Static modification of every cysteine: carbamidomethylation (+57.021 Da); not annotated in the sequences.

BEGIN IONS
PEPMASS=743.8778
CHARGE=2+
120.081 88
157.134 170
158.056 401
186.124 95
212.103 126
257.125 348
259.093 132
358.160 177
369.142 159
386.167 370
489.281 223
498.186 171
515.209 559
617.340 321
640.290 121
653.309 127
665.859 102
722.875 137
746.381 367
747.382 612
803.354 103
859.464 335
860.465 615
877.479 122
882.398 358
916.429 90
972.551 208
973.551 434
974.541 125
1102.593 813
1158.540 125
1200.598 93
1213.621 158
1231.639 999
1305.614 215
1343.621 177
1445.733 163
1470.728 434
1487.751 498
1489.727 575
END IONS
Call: [+43.0058]-NVEELIEQGREK (confidence 85%)
Modifications: carbamylation on the N-terminus
Chemical formula: C61H103N19O24
Precursor mass error: -0.9 ppm
Matched intensity: 33%
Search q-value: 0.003
Protein match: Large ribosomal subunit protein P2 (LOC113502816, A0A7E5WJL7)
Taxon: Trichoplusia ni
Assignments:
  515.209 b4
  158.056 b1
  386.167 b3
  746.381 y6
  257.125 b2
  859.464 y7
  617.340 y5
  489.281 y4
  972.551 y8
  358.160 VEE internal
  498.186 b4-NH3
  369.142 b3-NH3
  1213.621 y10-NH3

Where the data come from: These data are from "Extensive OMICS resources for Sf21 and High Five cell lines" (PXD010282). Organisms in this study: Spodoptera frugiperda and Trichoplusia ni. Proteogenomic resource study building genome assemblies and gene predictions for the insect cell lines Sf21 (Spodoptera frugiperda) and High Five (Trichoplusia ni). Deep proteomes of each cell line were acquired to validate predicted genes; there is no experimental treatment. Sample conditions: strain: High Five; material: cells; extract: tryptic peptides, high pH reversed-phase prefractionated; method: MaxQuant Andromeda peak list, HCD FTMS. Digestion of the proteins employed trypsin. Peaks come from MaxQuant's processed lists, in which most multiply charged fragments are given as 1+.